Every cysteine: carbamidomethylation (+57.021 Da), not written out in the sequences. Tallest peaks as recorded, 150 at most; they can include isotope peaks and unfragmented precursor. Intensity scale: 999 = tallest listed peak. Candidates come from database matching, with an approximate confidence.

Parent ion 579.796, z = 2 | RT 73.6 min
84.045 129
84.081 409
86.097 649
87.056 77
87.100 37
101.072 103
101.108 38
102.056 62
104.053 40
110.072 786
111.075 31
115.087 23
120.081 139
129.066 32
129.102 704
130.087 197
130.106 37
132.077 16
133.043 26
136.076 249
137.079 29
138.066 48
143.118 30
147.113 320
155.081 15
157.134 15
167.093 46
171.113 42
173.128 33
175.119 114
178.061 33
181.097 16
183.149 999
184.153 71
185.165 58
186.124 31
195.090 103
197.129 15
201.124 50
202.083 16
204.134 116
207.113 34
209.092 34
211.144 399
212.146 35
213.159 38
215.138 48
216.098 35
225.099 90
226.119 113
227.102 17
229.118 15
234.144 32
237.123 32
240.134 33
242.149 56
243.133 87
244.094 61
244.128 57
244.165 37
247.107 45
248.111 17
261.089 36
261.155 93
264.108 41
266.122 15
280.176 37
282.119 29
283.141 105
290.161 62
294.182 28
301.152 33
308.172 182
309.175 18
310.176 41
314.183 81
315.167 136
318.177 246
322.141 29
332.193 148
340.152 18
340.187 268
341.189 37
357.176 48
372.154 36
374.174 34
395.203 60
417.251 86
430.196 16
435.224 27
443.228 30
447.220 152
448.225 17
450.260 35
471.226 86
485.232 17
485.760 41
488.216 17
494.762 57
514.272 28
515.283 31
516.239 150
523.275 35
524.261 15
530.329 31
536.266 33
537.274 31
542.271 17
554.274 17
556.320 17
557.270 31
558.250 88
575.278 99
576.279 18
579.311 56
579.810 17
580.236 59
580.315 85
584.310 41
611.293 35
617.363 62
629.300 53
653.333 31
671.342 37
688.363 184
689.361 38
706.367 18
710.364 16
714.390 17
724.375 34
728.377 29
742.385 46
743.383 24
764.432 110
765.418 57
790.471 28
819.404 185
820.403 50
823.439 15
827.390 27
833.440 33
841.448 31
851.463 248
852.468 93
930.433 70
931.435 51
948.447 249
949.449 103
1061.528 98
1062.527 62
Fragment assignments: 183.149: a2+, 129.102: y1-H2O+, 86.097: imm. L/I, 84.081: imm. K-NH3, 211.144: b2+, 147.113: y1+, 340.187: b3+, 948.447: y8+, 130.087: y1-NH3+, 819.404: y7+, 688.363: y6+, 447.220: y4+, 332.193: y3+, 315.167: y3-NH3+, 84.045: imm. E-H2O, 204.134: y2+, 101.072: imm. Q, 949.449: y8+ isotope, 575.278: y5+, 1061.528: y9+, 558.250: y5-NH3+, 243.133: internal LE, 471.226: b4+, 314.183: y3-H2O+, 184.153: a2+ isotope, 930.433: y8-H2O+, 102.056: imm. E, 1062.527: y9+ isotope, 244.094: internal QD, 242.149: internal LQ, 931.435: y8-H2O+ isotope, 820.403: y7+ isotope, 357.176: internal LQD, 215.138: internal LE-CO, 584.310: b5+, 104.053: imm. M, 689.361: y6+ isotope, 101.108: imm. K, 130.106: y1-H2O+ isotope, 341.189: b3+ isotope, 87.100: imm. L/I isotope, 671.342: y6-NH3+, 261.089: internal EM, 372.154: internal QDQ, 212.146: b2+ isotope, 216.098: internal QD-CO, 374.174: internal LEM, 186.124: y2-H2O+, 557.270: y5-H2O+, 827.390: b7+, 576.279: y5+ isotope, 488.216: internal MLQD, 448.225: y4+ isotope, 485.232: internal LQDQ, 556.320: a5+, 430.196: y4-NH3+
Candidate: PLEMLQDQGK
Certainty: 0.99
Other candidates: nothing close
Molecular formula: C49H83N13O17S; Monoisotopic mass: 1157.5751 Da; Share of listed intensity explained: 57%; Bond coverage: 9 of 9; From protein: Mixed lineage kinase domain-like protein (MLKL, Q8NB16); Position in protein: 41-50; Taxon: Homo sapiens; Observed mass: 1157.577 Da

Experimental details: Taxon: Homo sapiens. Recorded for this sample: material: cell line; strain: HEYA8. Proteins were digested with trypsin. The technique used to fragment the peptides was HCD.